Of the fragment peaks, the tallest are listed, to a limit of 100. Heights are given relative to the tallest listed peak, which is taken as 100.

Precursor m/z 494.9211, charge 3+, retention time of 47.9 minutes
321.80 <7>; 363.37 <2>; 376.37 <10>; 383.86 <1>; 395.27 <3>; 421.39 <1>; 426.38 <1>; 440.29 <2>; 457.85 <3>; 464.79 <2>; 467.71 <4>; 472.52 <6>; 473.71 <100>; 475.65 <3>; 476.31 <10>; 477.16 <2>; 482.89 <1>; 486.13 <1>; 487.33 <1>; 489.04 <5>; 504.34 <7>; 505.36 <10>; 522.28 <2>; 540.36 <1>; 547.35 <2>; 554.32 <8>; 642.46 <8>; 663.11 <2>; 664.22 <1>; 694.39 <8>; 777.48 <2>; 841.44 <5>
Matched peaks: 376.37 y1; 505.36 y2; 642.46 y3; 321.80 y3(2+); 395.27 y4(2+); 504.34 y6(2+); 476.31 b2; 547.35 b3; 694.39 b4; 841.44 b5; 554.32 b7(2+); 477.16 b2 isotope
Peptide call: (tmt)-MDAFM(ox)HEK(tmt)
Confidence in the match: 0.99
Other candidates: none close
Elemental formula: C59[13C]8H105N13[15N]2O18S2
Error: +0.1 ppm
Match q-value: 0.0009
From protein: Deoxyhypusine synthase (DHPS, P49366)
Position in protein: 359-366
Taxon: Homo sapiens
Precursor neutral mass: 1481.741 Da
Order not shown by the fragments: M1-D2

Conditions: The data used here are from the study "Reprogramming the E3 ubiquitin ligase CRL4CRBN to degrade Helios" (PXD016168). The sample was obtained from Homo sapiens. Conditions of this sample: run type: fraction series; strain: Jurkat; material: cells; health: T-cell acute lymphoblastic leukemia cell line; time: 4 hours; tmt channels: vehicle (DMSO) x3, ALV1 1 µM, ALV2 1 µM; fraction: 13. Cleaved with trypsin. Precursors were fragmented using CID; instrument: Orbitrap Fusion Lumos. Fragments were measured at unit resolution, so match them within 0.5 m/z.